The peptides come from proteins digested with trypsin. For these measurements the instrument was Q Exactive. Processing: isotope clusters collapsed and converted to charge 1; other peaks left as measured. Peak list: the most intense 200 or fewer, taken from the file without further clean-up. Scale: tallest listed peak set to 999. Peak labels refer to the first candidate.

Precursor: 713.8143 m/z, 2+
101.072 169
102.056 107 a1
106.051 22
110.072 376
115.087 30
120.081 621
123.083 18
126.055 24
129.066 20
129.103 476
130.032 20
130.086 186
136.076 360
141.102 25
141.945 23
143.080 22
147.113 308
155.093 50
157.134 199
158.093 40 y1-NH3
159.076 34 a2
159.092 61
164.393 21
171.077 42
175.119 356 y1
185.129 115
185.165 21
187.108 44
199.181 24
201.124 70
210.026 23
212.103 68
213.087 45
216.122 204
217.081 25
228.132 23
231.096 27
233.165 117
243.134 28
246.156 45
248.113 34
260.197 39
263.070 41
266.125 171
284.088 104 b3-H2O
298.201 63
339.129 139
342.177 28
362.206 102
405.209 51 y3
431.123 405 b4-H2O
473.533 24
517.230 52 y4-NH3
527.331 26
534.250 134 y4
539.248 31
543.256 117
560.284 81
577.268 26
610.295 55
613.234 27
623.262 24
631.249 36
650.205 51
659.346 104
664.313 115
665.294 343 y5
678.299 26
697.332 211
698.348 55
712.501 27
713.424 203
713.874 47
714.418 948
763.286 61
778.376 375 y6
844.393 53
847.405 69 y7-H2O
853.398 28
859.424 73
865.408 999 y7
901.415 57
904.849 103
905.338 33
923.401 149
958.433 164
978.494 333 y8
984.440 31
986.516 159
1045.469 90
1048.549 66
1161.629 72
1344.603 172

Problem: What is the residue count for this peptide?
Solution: Residue count: 12.

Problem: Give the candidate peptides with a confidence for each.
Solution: EGDM(ox)LSLMETER (99%)

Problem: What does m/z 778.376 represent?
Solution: The ion y6 gives the peak at m/z 778.376; it corresponds to the last 6 residues (LMETER), charge 1+.

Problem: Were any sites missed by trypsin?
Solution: Count: 0.

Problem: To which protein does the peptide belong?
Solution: 40S ribosomal protein S33, putative (Tb07.8P12.320, Q57U30), residues 86 to 97.

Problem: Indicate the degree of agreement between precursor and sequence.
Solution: Compared with the calculated m/z (713.8131), the error amounts to +1.7 ppm.